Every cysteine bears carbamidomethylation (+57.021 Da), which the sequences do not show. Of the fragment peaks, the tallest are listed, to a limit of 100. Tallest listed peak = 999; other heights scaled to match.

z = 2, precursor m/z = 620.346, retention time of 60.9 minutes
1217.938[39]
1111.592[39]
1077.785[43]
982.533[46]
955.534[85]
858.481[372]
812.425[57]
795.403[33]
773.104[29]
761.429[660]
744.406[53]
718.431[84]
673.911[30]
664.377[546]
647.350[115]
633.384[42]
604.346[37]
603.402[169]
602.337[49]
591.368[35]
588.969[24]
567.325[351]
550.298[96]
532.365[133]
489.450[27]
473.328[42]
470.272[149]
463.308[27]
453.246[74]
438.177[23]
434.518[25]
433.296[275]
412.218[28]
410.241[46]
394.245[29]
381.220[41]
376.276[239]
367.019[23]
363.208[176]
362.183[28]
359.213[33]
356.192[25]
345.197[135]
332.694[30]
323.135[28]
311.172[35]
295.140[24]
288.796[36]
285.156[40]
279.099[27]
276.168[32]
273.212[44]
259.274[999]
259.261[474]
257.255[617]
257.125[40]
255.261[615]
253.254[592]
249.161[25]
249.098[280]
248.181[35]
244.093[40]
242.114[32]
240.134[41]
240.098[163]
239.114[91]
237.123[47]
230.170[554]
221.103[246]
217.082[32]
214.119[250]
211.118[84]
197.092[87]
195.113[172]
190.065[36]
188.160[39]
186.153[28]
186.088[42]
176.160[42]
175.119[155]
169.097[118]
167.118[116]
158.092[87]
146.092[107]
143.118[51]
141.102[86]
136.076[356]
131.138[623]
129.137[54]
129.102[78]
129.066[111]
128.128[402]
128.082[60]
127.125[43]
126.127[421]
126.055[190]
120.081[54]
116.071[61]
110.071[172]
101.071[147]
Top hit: VNAPPPPPPPTR (0.99)
Formula: C57H90N16O15 | Share of listed intensity explained: 23% | Backbone bonds with an ion: 9 of 11 | Source protein: WAS/WASL-interacting protein (MGAL_10B034013, A0A8B6C2K3) | Location: 425-436 | Taxon: Mytilus galloprovincialis | Neutral mass: 1238.677 Da
Peaks accounted for: 761.429 is y7; 664.377 is y6; 858.481 is y8; 567.325 is y5; 214.119 is b2; 175.119 is y1; 470.272 is y4; 647.350 is y6-NH3; 550.298 is y5-NH3; 197.092 is b2-NH3; 158.092 is y1-NH3; 955.534 is y9; 453.246 is y4-NH3; 744.406 is y7-NH3; 381.220 is y7++; 285.156 is b3; 276.168 is y2; 332.694 is y6++; 356.192 is y3-NH3

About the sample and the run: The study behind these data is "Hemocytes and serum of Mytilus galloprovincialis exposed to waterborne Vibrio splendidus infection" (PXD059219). Sample: Mytilus galloprovincialis. Protein digestion was performed with trypsin. The mass spectrometer was LTQ Orbitrap Elite.